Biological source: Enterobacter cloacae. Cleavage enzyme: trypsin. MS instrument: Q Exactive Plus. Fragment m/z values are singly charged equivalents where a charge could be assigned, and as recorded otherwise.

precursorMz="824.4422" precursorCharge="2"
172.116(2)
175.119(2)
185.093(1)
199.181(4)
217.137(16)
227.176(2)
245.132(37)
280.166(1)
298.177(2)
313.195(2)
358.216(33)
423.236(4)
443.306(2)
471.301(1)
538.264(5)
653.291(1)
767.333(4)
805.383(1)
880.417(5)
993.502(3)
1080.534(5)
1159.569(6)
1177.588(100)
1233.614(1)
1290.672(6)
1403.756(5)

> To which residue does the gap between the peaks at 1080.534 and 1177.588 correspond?
The step is 97.054; proline (P) has residue mass 97.053 and matches it.

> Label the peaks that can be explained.
175.119 -> y1, 423.236 -> y3, 538.264 -> y4, 653.291 -> y5, 767.333 -> y6, 880.417 -> y7, 993.502 -> y8, 1080.534 -> y9, 1177.588 -> y10, 1290.672 -> y11, 1403.756 -> y12, 245.132 -> b2, 358.216 -> b3, 471.301 -> b4, 1159.569 -> y10-H2O, 217.137 -> a2, 443.306 -> a4, 185.093 -> internal PS, 199.181 -> internal IL-CO, 227.176 -> internal IL, 280.166 -> internal IPS-H2O, 298.177 -> internal IPS

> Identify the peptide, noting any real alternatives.
MILIPSLINDDFTR
Est. probability: 99%
Lower-ranked matches: none

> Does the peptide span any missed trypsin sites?
Missed cleavages: none.

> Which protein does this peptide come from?
DEAD/DEAH box helicase family protein (HWQ14_10605, A0A7H8UE78), residues 325 to 338.

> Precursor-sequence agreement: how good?
m/z (calc) = 824.4424; error = -0.2 ppm.